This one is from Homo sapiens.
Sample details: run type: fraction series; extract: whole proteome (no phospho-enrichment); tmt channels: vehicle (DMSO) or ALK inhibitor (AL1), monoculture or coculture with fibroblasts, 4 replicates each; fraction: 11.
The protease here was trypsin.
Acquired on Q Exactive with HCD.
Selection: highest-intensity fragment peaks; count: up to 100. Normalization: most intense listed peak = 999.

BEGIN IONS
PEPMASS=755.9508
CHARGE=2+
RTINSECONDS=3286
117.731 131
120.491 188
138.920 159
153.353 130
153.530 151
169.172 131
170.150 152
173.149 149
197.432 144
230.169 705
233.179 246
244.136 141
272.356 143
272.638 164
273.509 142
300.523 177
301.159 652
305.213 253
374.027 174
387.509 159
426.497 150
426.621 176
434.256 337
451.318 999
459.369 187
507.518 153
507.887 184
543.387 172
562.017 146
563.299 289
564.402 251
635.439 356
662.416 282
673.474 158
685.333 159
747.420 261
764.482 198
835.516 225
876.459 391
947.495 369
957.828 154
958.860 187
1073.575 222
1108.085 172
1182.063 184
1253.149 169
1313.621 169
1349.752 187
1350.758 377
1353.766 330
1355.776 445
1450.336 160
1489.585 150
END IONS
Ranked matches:
1) (+304.21)-EELAEALK(+304.21), very strong
Elemental formula: C55[13C]14H117N11[15N]4O21
Precursor mass error: -1.9 ppm
Protein match: DNA replication licensing factor MCM4 (MCM4, P33991)
Residues: 799-806
Peak identities: 451.318 y1, 876.459 b5, 947.495 b6, 635.439 y3, 434.256 b1, 563.299 b2, 747.420 b4, 305.213 intact tag, 564.402 y2, 835.516 y5, 764.482 y4